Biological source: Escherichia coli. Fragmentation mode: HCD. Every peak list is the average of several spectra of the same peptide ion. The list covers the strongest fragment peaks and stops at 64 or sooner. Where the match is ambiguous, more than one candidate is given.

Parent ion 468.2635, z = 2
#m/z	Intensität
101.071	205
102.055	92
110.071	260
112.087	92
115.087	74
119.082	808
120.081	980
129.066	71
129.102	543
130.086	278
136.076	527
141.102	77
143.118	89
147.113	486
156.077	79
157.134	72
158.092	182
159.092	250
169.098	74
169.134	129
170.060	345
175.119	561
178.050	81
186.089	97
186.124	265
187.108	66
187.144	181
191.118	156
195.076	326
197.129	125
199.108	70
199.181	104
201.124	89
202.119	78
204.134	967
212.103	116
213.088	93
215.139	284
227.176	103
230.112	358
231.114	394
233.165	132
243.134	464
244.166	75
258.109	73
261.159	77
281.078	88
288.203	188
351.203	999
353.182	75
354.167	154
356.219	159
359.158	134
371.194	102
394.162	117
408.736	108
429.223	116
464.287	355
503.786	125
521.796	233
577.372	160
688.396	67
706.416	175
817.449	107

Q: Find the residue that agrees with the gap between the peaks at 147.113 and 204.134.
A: gap=57.021; residue=glycine (G); residue mass=57.021

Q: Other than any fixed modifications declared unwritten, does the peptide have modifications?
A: No, none.

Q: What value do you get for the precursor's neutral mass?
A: With 1.00728 as the proton mass, (m/z − 1.00728) × 2 = 934.512 Da.

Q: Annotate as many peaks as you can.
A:
y3+ 351.203
imm F 120.081
y2+ 204.134
y1-H2O+ 129.102
y1+ 147.113
b2+ 230.112
y4+ 464.287
y1-NH3+ 130.086
y2-H2O+ 186.124
imm Q 101.071
y6+ 706.416
y5+ 577.372
int(ELL) 356.219
b3+ 359.158
b2-H2O+ 212.103
y7-H2O++ 408.736
y7-NH3+ 817.449
int(QEL) 371.194
b2-NH3+ 213.088
imm E 102.055
a2+ 202.119
int(QEL-H2O) 353.182
y2-NH3+ 187.108

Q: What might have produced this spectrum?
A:
- TQELLFGK (99%)